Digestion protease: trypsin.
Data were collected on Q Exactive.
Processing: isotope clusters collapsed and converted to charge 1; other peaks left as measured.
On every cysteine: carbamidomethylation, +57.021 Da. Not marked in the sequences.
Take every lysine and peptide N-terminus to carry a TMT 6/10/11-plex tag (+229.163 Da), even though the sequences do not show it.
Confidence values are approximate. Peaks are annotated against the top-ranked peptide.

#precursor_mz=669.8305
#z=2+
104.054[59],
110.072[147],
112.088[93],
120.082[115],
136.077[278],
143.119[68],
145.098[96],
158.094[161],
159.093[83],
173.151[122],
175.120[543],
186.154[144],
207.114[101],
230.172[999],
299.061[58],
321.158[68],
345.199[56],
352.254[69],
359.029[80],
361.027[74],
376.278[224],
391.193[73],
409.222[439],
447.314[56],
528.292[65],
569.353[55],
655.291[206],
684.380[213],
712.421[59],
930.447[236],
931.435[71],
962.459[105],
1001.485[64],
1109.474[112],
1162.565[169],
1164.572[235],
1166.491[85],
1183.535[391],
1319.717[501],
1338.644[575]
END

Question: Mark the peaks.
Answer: y1 +R 175.120, y3 +AY 409.222, y5 +MD 655.291, b3 +PIE 569.353, b4 +D 684.380, b6 +MD 930.447, b7 +A 1001.485, y1-NH3 158.094, y2-NH3 321.158, imm(M) 104.054, imm(R-NH3) 112.088, imm(Y) 136.077, tag ion 230.172

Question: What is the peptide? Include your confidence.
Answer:
#1 PIEDMDAYR, 99%

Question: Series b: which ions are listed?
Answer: b3, b4, b6 and b7.